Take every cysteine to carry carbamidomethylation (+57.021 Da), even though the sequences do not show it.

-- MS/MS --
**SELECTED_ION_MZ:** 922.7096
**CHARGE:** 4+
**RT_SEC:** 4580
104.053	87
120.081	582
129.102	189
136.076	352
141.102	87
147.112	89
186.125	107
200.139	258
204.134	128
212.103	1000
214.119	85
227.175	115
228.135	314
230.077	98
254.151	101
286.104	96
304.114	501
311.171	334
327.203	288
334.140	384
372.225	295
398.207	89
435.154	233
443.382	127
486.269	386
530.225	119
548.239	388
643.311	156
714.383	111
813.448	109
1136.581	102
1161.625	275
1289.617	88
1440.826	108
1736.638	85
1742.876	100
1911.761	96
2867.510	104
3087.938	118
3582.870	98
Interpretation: TSDMLIFADIPNVSVDNIYTTTDGKYVLDNPAGK (90%)
PTMs: none | Elemental formula: C163H255N39O56S | Calculated mass: 3686.8026 Da | Intensity explained: 82% | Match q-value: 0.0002 | From protein: Sugar ABC transporter substrate-binding protein (FUT82_05780, A0AAE6M7A2) | Protein positions: 201-234
Annotation: y1 147.112 | y2 204.134 | y4 372.225 | y5 486.269 | y7 714.383 | y8 813.448 | y11 1161.625 | y16 1742.876 | b3 304.114 | b4 435.154 | b5 548.239 | y1-H2O 129.102 | y2-H2O 186.125 | b3-H2O 286.104 | b5-H2O 530.225 | b6-H2O 643.311 | int NI-CO 200.139 | int PN 212.103 | int NV 214.119 | int LI 227.175 | int NI 228.135 | int DN 230.077 | int PNV 311.171 | int FAD 334.140 | immonium M 104.053 | immonium F 120.081 | immonium Y 136.076

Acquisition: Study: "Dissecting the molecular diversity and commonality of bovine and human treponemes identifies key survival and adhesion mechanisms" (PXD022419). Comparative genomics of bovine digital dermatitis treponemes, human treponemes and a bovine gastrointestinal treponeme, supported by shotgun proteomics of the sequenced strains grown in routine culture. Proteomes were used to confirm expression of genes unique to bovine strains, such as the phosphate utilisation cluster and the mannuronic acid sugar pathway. Digestion: trypsin. Instrument used: Q Exactive.